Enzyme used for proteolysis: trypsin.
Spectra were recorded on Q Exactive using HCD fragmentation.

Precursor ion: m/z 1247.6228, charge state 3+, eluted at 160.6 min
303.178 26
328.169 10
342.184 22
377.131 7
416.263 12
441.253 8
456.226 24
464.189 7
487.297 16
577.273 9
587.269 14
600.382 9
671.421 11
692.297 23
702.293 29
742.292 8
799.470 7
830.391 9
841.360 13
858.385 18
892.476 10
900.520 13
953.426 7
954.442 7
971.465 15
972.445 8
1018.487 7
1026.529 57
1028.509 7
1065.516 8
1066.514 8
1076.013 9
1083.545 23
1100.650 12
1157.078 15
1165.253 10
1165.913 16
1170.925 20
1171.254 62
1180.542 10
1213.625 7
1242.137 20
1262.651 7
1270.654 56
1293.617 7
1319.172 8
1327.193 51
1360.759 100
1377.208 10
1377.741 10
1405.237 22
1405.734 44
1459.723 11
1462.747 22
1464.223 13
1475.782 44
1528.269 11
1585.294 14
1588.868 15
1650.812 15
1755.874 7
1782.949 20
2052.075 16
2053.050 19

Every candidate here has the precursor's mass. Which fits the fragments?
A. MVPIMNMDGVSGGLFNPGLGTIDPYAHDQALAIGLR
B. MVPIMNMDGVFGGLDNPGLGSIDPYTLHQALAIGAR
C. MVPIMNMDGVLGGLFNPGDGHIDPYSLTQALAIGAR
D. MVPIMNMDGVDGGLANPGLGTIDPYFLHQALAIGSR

C

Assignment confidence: 0.99
Annotated peaks:
  303.18 y3
  328.17 b3
  342.18 int. PIM
  377.13 int. MNM
  416.26 y4
  441.25 b4
  456.23 int. PIMN
  464.19 int. PGDGH
  487.30 y5
  577.27 int. PGDGHI
  587.27 int. PIMNM
  600.38 y6
  671.42 y7
  702.29 int. PIMNMD
  799.47 y8
  900.52 y9
  1026.53 y20^2
  1083.55 y21^2
  1100.65 y11
  1157.08 y22^2
  1170.93 y34^3
  1171.25 y34^3 M+1
  1213.63 y23^2
  1242.14 y24^2
  1270.65 y25^2
  1327.19 y26^2
  1360.76 y13
  1405.24 y28^2
  1405.73 y28^2 M+1
  1462.75 y29^2
  1475.78 y14
  1528.27 y30^2
  1585.29 y31^2
  1588.87 y15
  1650.81 y32^2
  1755.87 y34^2
  1782.95 y17